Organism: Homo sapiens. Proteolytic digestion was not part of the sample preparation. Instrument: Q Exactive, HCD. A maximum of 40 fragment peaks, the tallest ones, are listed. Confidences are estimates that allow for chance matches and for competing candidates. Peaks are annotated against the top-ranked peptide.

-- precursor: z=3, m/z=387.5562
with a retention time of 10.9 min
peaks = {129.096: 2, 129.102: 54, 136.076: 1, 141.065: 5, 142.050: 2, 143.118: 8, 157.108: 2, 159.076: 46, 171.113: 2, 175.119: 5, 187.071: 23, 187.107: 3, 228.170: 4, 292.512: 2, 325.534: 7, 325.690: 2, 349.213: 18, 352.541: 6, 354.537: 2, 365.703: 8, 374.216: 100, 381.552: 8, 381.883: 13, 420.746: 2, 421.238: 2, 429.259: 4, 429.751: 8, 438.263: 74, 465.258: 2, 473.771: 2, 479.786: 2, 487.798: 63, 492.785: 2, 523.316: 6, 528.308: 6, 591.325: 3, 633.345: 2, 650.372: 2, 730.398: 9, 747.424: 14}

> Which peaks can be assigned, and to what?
{"y1": 175.119, "y5": 650.372, "y5^2+": 325.690, "y6": 747.424, "y6^2+": 374.216, "y7^2+": 438.263, "y7^3+": 292.512, "y8^2+": 487.798, "y8^3+": 325.534, "y9^2+": 523.316, "y9^3+": 349.213, "b2": 187.071, "y1-H2O": 157.108, "y5-NH3": 633.345, "y6-NH3": 730.398, "y6-NH3^2+": 365.703, "y7-NH3^2+": 429.751, "a2": 159.076, "precursor-H2O^3+": 381.552, "precursor-NH3^3+": 381.883, "AV-CO internal": 143.118, "AV internal": 171.113, "VK internal": 228.170, "immonium Y": 136.076}

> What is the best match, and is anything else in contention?
DAVKPGVRYR (prob. 99%)